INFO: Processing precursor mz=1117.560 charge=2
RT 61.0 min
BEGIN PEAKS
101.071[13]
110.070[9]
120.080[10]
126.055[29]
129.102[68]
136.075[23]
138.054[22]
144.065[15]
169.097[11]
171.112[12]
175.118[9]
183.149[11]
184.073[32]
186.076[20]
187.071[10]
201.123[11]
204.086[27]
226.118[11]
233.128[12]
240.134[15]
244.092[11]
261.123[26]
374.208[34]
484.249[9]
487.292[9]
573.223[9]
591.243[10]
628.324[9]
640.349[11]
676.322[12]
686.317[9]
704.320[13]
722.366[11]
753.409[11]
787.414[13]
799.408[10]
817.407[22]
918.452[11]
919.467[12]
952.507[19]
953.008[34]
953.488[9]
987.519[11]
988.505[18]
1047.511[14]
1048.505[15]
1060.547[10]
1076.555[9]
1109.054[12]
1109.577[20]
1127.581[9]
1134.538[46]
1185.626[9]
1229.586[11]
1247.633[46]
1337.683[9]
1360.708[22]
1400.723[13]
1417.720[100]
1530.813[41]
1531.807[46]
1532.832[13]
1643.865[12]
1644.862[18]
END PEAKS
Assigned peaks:
484.249 → y4
640.349 → y5
787.414 → y6
918.452 → y7
1047.511 → y8
1134.538 → y9
1247.633 → y10
1360.708 → y11
1417.720 → y12
1530.813 → y13
1643.865 → y14
952.507 → y16++
187.071 → b2
244.092 → b3
591.243 → b6
704.320 → b7
817.407 → b8
987.519 → b10
1229.586 → y10-H2O
1400.723 → y12-NH3
573.223 → b6-H2O
686.317 → b7-H2O
799.408 → b8-H2O
1109.054 → precursor-NH3++
171.112 → internal-IG
201.123 → internal-LS
233.128 → internal-PY-CO
261.123 → internal-PY
374.208 → internal-PYL
487.292 → internal-PYLI
101.071 → Q immonium
110.070 → H immonium
120.080 → F immonium
136.075 → Y immonium
953.008 → y16++ 13C
1048.505 → y8 13C
1531.807 → y13 13C
1644.862 → y14 13C
Likeliest peptide: DAGSPYLIGLLSEMFRHSLQ (90%)
Chemical formula: C100H156N26O30S
Calculated mass: 2233.1201 Da
Share of listed intensity explained: 64%
Bond coverage: 14 of 19
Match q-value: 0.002
Neutral mass: 2233.105 Da
Residues whose order the peaks leave open: D1-A2, P5-Y6, H17-Q20

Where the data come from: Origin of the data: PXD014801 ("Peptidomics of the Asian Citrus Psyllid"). Sample species: Diaphorina citri. Sample preparation did not include digestion with a protease. Instrument | Orbitrap Fusion Lumos.